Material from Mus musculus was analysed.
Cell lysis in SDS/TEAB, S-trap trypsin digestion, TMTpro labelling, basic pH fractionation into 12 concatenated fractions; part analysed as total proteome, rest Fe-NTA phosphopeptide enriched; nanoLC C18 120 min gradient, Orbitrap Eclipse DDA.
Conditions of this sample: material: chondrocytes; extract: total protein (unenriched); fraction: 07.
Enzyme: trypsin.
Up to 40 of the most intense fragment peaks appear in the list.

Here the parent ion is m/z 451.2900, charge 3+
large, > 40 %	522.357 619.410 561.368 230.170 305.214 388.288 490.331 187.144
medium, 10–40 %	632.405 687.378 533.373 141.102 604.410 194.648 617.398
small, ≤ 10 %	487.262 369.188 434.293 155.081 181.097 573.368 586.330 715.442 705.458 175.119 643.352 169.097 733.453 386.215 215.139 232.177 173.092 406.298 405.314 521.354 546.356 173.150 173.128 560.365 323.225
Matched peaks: 522.36 y2 +AK(+304.21) | 619.41 y3 +P | 490.33 b2 +K(+304.21)G | 561.37 b3 +A | 632.41 b4 +A | 733.45 b5 +T | 434.29 y1-NH3 | 715.44 b5-H2O | 405.31 a1 | 533.37 a3 | 604.41 a4 | 705.46 a5 | 141.10 int PA-CO | 155.08 int AT-H2O | 169.10 int PA | 173.09 int AT | 305.21 cleaved tag
Peptide matches:
* K(+304.21)GAATPAK(+304.21) (fair)